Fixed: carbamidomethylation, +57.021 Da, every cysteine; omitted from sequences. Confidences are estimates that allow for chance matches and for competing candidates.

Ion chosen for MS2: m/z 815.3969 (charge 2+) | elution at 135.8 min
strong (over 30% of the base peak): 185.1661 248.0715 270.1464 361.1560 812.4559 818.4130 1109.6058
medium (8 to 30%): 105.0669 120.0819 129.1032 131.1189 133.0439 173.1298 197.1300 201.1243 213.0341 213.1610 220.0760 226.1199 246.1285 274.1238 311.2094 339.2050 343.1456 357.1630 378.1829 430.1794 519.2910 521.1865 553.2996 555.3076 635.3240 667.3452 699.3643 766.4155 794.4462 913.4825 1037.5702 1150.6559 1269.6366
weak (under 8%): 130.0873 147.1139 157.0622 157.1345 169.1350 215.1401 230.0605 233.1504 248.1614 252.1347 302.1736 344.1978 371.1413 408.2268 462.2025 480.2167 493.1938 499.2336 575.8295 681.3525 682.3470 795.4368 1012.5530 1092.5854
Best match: SCLCPVFVNTGFTK - 0.99
PTMs: only the fixed ones | Calculated mass: 1628.7691 Da | Error: +6.2 ppm | Explained intensity: 54% | Bond coverage: 10 of 13 | Source protein: 17-beta-hydroxysteroid dehydrogenase 13 (HSD17B13, Q7Z5P4) | Measured neutral mass: 1628.779 Da
What each peak is: b2 at 248.07, y10 at 1109.61, b3 at 361.16, y8 at 913.48, C(cam) immonium at 133.04, y6 at 667.35, internal-CL at 274.12, b3-H2O at 343.15, y7 at 766.42, y11 at 1269.64, a2 at 220.08, y1-H2O at 129.10, b4 at 521.19, y10 2+ at 555.31, F immonium at 120.08, internal-PV at 197.13, y11 2+ at 635.32, y5 at 553.30, internal-CL-CO at 246.13, internal-CPV at 357.16, y1 at 147.11, internal-PVF at 344.20, internal-PV-CO at 169.14, y9 at 1012.55, y2 at 248.16, a4 at 493.19, b2-H2O at 230.06, y1-NH3 at 130.09, y10-NH3 at 1092.59

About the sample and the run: Derived from Homo sapiens. The sample: method: Q Exactive, LC-MS/MS. Fragmentation: HCD.